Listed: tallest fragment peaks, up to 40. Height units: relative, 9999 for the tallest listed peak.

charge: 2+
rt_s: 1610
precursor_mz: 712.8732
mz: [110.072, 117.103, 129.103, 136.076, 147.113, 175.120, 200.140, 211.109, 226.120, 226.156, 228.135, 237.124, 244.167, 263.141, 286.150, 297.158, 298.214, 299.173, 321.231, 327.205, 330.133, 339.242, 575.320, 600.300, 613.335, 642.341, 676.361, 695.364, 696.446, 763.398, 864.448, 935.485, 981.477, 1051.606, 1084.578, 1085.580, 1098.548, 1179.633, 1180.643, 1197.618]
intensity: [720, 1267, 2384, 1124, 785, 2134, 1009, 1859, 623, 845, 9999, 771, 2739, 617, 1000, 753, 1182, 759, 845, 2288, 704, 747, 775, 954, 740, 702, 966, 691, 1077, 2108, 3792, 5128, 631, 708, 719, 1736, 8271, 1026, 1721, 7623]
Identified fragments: 175.120 is y1 +R; 575.320 is y5; 676.361 is y6 +T; 763.398 is y7 +S; 864.448 is y8 +T; 935.485 is y9 +A; 1098.548 is y10 +Y; 1197.618 is y11 +V; 228.135 is b2 +VQ; 327.205 is b3 +V; 211.109 is b2-NH3; 200.140 is a2; 263.141 is int. VY; 136.076 is imm. Y
Top hit: VQVYATSTGELTR - confident, 99%
Modified residues: none; Elemental formula: C61H101N17O22; Calculated mass: 1423.7307 Da; Error: +0.8 ppm; Explained intensity: 64%; Bonds covered: 8 of 12; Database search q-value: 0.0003; Protein match: LD30416p (l(2)05287, Q95RG7); Position in protein: 41-53; Protein's organism: Drosophila melanogaster; Neutral mass: 1423.732 Da; Stretches of unproven order: V1-Q2, G9-T12

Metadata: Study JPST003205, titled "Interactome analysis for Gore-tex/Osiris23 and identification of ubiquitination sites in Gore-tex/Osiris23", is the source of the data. In terms of species, the sample is from Drosophila melanogaster. Recorded for this sample: strain: Schneider 2 (S2) cells; material: cultured cells; medium: Sf-900II serum-free medium. Peptides were produced with trypsin as the protease.